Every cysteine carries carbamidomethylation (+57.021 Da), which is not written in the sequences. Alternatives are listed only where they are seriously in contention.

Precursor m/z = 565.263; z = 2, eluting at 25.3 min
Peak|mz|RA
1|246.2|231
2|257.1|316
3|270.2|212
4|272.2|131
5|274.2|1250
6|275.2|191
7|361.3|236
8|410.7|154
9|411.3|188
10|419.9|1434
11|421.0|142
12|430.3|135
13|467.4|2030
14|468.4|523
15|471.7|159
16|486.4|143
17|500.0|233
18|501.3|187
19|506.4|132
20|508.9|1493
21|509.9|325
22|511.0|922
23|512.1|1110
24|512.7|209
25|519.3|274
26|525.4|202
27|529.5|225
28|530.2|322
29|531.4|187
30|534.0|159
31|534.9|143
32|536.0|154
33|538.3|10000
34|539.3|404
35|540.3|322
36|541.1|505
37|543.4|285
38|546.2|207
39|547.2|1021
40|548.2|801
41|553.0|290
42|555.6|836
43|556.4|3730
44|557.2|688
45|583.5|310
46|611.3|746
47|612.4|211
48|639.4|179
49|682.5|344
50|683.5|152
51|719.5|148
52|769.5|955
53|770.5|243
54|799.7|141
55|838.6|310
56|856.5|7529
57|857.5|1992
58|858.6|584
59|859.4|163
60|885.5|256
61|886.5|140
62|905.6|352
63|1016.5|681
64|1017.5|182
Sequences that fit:
* ICSSAAETYK (prob. 0.99)
Modifications: only the fixed ones
Monoisotopic mass: 1128.5121 Da
Intensity explained: 46%
Cleavages seen: 7 of 9
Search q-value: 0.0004
Source protein: Nesprin-1 (Syne1, Q6ZWR6)
Residues: 1579-1588
Residues the ladder does not order: T8-K10
Fragment annotation:
m/z 411.3: y3
m/z 540.3: y4
m/z 611.3: y5
m/z 682.5: y6
m/z 769.5: y7
m/z 856.5: y8
m/z 1016.5: y9
m/z 508.9: y9++
m/z 274.2: b2
m/z 361.3: b3
m/z 519.3: b5
m/z 419.9: y8-H2O++
m/z 257.1: b2-NH3
m/z 246.2: a2
m/z 556.4: p-H2O++
m/z 612.4: y5 13C
m/z 683.5: y6 13C
m/z 770.5: y7 13C
m/z 857.5: y8 13C
m/z 1017.5: y9 13C

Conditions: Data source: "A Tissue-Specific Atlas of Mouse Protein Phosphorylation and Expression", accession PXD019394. The analysed material came from Mus musculus. The sample: run type: fraction series; material: brain; extract: whole proteome, in-gel tryptic digest; fraction: 1. Proteins were digested with trypsin. These are CID spectra acquired on LTQ Orbitrap. Fragment tolerance: 0.5 m/z.